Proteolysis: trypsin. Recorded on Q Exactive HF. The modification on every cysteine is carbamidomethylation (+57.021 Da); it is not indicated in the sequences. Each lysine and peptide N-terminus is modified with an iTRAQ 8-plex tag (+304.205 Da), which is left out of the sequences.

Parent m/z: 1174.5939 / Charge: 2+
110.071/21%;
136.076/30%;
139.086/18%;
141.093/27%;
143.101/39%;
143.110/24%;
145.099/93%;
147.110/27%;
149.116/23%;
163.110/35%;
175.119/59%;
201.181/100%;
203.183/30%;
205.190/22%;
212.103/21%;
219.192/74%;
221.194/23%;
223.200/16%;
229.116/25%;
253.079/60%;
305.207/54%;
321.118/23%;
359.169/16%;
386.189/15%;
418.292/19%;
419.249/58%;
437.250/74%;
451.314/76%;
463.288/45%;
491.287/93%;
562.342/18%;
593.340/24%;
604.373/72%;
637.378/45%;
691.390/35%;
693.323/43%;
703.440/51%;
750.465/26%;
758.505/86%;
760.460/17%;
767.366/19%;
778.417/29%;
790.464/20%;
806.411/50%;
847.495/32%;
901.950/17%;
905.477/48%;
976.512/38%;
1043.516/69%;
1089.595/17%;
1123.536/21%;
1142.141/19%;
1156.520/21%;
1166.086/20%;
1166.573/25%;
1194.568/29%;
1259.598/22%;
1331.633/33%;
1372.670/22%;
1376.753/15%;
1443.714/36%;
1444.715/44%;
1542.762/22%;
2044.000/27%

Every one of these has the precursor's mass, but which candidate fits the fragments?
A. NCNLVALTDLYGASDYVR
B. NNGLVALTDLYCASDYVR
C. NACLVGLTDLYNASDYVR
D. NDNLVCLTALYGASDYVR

Answer: A

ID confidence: firm, 99%
Labelled peaks: Y immonium 136.076, y1+ 175.119, b1+ 419.249, y3+ 437.250, b3+ 693.323, y7+ 767.366, a4+ 778.417, b4+ 806.411, b5+ 905.477, b6+ 976.512, y9+ 1043.516, b7+ 1089.595, parent-NH3++ 1166.086, y11+ 1259.598, y12+ 1372.670, y13+ 1443.714, y13+ isotope 1444.715, y14+ 1542.762
Further peaks fit a co-eluting peptide: WLVGSPTYM[+15.9949]EILGEK [z=2] - y1+ 451.314, b2+ 604.373, y3+ 637.378, b3+ 703.440, y4+ 750.465, b4+ 760.460, b5+ 847.495